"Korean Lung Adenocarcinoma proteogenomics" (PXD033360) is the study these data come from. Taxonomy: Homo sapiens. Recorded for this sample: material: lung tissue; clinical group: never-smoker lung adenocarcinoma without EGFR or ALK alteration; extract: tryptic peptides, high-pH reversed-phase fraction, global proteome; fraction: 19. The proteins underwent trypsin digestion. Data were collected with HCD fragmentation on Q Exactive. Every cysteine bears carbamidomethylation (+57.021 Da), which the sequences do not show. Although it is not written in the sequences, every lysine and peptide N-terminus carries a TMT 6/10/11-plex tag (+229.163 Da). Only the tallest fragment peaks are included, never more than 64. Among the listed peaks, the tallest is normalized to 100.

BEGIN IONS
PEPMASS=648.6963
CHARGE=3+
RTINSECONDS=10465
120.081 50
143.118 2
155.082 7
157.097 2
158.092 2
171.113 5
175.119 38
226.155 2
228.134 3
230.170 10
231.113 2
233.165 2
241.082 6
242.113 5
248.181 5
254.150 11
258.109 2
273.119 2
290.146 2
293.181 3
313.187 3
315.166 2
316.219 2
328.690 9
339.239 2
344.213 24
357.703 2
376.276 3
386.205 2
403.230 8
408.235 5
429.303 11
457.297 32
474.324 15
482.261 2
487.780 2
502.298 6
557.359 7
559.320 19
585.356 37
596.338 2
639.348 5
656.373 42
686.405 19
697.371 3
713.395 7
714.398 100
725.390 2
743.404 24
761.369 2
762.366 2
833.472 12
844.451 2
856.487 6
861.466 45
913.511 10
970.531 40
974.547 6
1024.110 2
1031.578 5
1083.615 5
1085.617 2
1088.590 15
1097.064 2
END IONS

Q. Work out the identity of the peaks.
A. 120.081 -> immonium F; 143.118 -> int(LG-CO); 155.082 -> int(PG); 157.097 -> int(GV); 158.092 -> y1-NH3; 171.113 -> int(LG); 175.119 -> y1; 228.134 -> int(LGG); 230.170 -> whole tag; 242.113 -> int(SPG); 254.150 -> int(PGV); 258.109 -> int(QE); 273.119 -> y2-NH3; 290.146 -> y2; 315.166 -> int(GGLS); 316.219 -> a1; 328.690 -> y6²⁺; 344.213 -> b1; 386.205 -> y3-NH3; 403.230 -> y3; 429.303 -> a2; 457.297 -> b2; 482.261 -> int(PGVLD); 502.298 -> y4; 557.359 -> a3; 559.320 -> y5; 585.356 -> b3; 639.348 -> y6-NH3; 656.373 -> y6; 686.405 -> a4; 697.371 -> b4-NH3; 714.398 -> b4; 725.390 -> y7-H2O; 743.404 -> y7; 833.472 -> a5; 856.487 -> y8; 861.466 -> b5; 913.511 -> y9; 970.531 -> y10; 974.547 -> b6; 1031.578 -> b7; 1083.615 -> y11; 1088.590 -> b8

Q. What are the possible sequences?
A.
- NLQEFLGGLSPGVLDR (0.99)

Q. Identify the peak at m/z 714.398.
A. The peak at m/z 714.398 is the ion b4, which here means the first 4 residues (NLQE), charge 1+.

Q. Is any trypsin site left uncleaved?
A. No.